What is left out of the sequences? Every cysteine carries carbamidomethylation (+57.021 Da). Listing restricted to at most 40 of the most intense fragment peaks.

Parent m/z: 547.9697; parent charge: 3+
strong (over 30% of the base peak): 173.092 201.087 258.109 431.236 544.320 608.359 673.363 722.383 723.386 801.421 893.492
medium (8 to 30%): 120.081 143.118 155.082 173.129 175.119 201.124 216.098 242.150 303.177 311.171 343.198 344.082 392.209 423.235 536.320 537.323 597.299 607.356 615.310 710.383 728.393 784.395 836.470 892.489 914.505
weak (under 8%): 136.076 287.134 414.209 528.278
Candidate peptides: {"ISQAQSLLQEIQQR": "99%"}
Formula: C69H120N22O24; Error: +1.6 ppm; Explained intensity: 40%; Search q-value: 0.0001; From protein: Sll0162 protein (sll0162, Q55564); Protein positions: 113-126; Taxon: Synechocystis sp.; Precursor neutral mass: 1640.887 Da
Fragment annotation: y1+ = 175.119; y2+ = 303.177; y3+ = 431.236; y4+ = 544.320; y5+ = 673.363; y6+ = 801.421; y7+ = 914.505; b2+ = 201.124; b5+ = 528.278; b6+ = 615.310; b7+ = 728.393; y3-NH3+ = 414.209; y6-NH3+ = 784.395; y6-H2O++ = 392.209; b3-H2O+ = 311.171; b6-H2O+ = 597.299; b7-H2O+ = 710.383; a2+ = 173.129; int(SQA) = 287.134
Probable co-eluting peptide: AEGLDAIFTR/2 at m/z 546.79, with b2+ = 201.087; b3+ = 258.109; y3+ = 423.235; y4+ = 536.320; y5+ = 607.356; y6+ = 722.383; y8+ = 892.489

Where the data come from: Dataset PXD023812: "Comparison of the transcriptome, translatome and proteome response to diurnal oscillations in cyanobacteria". The sample comes from Synechocystis sp. PCC 6803 substr. GT-I. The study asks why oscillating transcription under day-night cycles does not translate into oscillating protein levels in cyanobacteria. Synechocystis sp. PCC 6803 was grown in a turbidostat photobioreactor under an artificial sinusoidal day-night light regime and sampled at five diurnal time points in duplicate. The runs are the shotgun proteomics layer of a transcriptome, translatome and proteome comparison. The digesting enzyme was trypsin. Note that the data were acquired on Q Exactive HF with HCD fragmentation.